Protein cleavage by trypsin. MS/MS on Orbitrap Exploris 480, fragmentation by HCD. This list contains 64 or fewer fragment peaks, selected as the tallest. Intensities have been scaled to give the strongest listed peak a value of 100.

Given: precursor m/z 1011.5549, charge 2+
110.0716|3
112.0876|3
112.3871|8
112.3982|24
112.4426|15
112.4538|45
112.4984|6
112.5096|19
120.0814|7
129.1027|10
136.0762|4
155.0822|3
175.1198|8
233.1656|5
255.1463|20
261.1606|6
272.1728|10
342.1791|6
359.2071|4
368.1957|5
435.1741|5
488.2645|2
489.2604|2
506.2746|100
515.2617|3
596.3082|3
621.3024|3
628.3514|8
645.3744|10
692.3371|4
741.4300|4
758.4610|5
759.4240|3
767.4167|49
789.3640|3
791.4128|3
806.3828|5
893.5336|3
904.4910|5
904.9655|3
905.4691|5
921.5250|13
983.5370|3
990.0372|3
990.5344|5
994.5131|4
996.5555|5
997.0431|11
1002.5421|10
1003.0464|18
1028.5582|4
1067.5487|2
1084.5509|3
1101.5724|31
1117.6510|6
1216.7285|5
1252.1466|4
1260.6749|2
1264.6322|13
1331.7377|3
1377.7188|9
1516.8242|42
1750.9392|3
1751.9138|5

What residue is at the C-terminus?
The residue is arginine (R).

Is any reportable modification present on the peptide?
No, nothing to report.

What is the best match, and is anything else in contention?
{"IFLDRLYPVVNADFSPR": "99%"}

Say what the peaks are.
506.2746  y4
767.4167  y13(2+)
1516.8242  b13
1101.5724  y10
255.1463  y2-NH3
1003.0464  p-NH3(2+)
1264.6322  y11
921.5250  b7
645.3744  b5
1002.5421  p-H2O(2+)
272.1728  y2
1377.7188  y12
628.3514  b5-NH3
175.1198  y1
120.0814  Imm-F
261.1606  b2
342.1791  y3-NH3
1117.6510  b9
233.1656  a2
758.4610  b6
904.4910  b7-NH3
806.3828  y7
359.2071  y3
741.4300  b6-NH3
692.3371  y6
136.0762  Imm-Y
112.0876  Imm-R-NH3
789.3640  y7-NH3
596.3082  int. PVVNAD
621.3024  y5
1750.9392  b15
893.5336  a7
1084.5509  y10-NH3
488.2645  y4-H2O